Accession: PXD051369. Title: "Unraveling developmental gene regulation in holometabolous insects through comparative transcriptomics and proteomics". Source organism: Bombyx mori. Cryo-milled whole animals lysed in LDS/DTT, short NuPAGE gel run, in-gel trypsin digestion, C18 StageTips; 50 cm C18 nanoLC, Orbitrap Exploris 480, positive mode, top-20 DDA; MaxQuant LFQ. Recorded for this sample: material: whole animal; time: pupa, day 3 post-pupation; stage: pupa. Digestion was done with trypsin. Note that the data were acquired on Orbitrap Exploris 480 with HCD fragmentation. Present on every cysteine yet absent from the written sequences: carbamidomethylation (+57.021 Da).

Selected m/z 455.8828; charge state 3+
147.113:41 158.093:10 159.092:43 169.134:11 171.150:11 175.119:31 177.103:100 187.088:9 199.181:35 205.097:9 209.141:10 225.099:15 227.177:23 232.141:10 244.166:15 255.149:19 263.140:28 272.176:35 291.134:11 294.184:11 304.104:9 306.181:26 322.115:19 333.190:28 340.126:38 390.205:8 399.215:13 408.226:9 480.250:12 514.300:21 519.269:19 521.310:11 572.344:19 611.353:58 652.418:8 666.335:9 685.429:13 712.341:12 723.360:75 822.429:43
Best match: GFDSHVGFWTGR
How sure: 99%
Chemical formula: C63H84N18O17 | Precursor mass error: +0.3 ppm | Matched intensity: 51% | Bonds covered: 9 of 11 | Species: Bombyx mori | Order not shown by the fragments: G1-F2, D3-S4
Assigned peaks: y1-NH3 (158.093), W immonium (159.092), y1 (175.119), a2 (177.103), b2-H2O (187.088), b2 (205.097), SH internal (225.099), y2 (232.141), DSH-H2O internal (322.115), y3 (333.190), DSH internal (340.126), y8^2 (480.250), y4 (519.269), y5 (666.335), y6 (723.360), y7 (822.429)